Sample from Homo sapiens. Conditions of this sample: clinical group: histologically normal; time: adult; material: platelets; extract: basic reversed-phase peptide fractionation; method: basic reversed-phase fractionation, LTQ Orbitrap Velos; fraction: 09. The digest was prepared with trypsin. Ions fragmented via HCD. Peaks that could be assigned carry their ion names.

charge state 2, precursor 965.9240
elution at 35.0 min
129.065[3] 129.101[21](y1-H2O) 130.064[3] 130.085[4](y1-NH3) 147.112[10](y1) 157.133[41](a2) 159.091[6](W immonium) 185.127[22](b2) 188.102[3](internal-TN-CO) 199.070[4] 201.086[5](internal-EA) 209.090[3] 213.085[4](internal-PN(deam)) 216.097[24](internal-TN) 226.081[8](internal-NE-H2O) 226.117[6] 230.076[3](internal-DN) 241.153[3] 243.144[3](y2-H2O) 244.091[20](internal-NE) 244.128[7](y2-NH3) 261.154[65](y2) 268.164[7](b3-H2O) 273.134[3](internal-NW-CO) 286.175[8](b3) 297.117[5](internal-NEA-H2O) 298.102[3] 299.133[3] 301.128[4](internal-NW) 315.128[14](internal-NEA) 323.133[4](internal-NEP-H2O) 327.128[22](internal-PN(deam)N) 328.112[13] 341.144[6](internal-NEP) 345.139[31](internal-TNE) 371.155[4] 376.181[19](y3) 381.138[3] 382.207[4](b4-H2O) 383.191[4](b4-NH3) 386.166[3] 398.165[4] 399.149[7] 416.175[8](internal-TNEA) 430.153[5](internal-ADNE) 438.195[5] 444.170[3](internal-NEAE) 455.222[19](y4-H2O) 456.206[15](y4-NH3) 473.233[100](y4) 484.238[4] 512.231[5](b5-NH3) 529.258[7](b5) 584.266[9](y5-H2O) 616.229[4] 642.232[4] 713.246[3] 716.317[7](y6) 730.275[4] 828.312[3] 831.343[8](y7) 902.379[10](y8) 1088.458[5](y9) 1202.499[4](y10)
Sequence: ALTNEAENWADNEPN(deam)NK
Conf.: very strong, 98%
Mods: deamidation on N15
Calculated monoisotopic mass: 1929.8341 Da
Intensity explained: 87%
Bonds covered: 12 of 16
Protein match: P-selectin (SELP, P16109)
Protein positions: 109-125